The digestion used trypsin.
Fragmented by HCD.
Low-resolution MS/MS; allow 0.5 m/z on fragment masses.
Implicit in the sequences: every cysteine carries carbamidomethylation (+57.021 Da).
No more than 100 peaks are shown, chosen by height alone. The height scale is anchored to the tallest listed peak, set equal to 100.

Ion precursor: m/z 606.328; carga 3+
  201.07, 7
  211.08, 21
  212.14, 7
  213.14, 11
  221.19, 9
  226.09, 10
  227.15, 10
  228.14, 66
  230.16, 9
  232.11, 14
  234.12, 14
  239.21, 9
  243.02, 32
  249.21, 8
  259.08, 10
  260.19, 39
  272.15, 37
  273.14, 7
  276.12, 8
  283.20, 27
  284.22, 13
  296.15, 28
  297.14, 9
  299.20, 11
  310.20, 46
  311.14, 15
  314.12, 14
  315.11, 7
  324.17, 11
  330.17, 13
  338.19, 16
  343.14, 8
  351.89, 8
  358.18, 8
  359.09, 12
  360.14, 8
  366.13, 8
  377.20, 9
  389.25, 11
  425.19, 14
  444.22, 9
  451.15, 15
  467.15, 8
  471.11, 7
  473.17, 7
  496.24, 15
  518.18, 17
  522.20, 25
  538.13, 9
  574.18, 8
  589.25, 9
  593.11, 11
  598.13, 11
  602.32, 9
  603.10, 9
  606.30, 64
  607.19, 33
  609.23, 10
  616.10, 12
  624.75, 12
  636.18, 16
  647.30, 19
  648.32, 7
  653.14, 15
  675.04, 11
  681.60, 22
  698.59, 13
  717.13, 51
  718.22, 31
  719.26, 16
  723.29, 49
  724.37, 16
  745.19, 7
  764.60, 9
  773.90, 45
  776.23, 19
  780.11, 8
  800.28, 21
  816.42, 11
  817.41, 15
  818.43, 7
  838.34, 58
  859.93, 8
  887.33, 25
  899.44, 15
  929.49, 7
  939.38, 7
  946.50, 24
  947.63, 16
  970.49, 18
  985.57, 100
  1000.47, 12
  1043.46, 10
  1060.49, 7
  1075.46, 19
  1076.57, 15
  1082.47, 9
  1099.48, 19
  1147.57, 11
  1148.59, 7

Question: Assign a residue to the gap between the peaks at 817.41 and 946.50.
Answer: The peaks are 129.09 apart, matching glutamate (E) with residue mass 129.04.

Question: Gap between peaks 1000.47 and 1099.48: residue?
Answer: Observed 99.01, residue mass 99.07, matched to valine (V).

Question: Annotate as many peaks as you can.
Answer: y2+ +TR at 276.12, y3+ +L at 389.25, y4+ +E at 518.18, y5+ +E at 647.30, y5++ at 324.17, y7+ +VA at 817.41, y8+ +E at 946.50, y9+ +E at 1075.46, y9++ at 538.13, y10++ +K at 602.32, y12++ +GT at 681.60, y13++ +A at 717.13, y14++ +I at 773.90, b3+ +TGI at 272.15, b10+ at 1000.47, b11+ +V at 1099.48, y2-NH3+ at 259.08, y8-NH3+ at 929.49, y5+ isotope at 648.32, y7+ isotope at 818.43, y8+ isotope at 947.63, y9+ isotope at 1076.57

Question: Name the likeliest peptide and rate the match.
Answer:
  TGIIAGTKEEVAEELTR - high, 99%

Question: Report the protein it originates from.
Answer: N-acetyl-S-alkylcysteine monooxygenase (cmoO, O34846), residues 280 to 296.

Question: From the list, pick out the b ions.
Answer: b3, b10 and b11.

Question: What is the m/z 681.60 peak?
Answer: The peak at m/z 681.60 belongs to y12++, i.e. the last 12 residues (GTKEEVAEELTR), charge 2+.